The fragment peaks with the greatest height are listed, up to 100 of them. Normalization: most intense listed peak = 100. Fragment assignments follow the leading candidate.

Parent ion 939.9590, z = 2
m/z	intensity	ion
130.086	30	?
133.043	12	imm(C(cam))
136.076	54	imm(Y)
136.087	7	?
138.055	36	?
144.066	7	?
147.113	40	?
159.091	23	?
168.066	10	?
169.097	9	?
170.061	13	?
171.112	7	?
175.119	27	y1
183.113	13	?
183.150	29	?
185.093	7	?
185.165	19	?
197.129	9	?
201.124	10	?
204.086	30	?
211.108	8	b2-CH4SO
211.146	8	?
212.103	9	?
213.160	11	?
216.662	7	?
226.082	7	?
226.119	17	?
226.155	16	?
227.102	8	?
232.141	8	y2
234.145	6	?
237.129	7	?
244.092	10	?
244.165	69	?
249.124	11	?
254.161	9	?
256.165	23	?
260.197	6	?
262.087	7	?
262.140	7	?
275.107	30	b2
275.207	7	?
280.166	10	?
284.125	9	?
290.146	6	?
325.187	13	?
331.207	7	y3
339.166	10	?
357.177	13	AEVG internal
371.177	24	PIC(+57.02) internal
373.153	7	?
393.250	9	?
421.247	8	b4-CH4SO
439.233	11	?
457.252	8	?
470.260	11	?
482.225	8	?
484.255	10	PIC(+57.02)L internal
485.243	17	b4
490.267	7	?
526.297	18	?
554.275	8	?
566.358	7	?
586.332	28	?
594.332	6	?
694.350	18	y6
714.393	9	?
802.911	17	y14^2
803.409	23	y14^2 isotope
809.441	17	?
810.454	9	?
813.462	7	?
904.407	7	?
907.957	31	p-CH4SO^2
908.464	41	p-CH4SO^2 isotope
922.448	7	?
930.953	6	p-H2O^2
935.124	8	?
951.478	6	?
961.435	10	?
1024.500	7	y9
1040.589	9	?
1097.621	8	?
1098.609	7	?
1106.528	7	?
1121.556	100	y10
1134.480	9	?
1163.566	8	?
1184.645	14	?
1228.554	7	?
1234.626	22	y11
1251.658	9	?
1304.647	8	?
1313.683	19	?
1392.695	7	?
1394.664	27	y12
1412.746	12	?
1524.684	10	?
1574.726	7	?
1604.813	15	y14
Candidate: (+27.99)-VM(+15.99)PIC(+57.02)LPSKDYAEVGR [strong]
PTMs: formylation on the N-terminus, oxidation on M2 and carbamidomethylation on C5
Elemental formula: C81H131N21O26S2
Theoretical neutral mass: 1877.9016 Da
Precursor error: +1.0 ppm
Species: Homo sapiens
Order not fixed by the main ion series: V1-M2, P3-I4, S8-D10, Y11-E13

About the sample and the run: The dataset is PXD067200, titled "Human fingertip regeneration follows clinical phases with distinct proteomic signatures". The sample comes from Homo sapiens. Sample details: material: wound fluid; clinical group: fingertip amputation wound; treatment: silicone finger cap. The proteins were cleaved with trypsin. Instrument used: Q Exactive HF.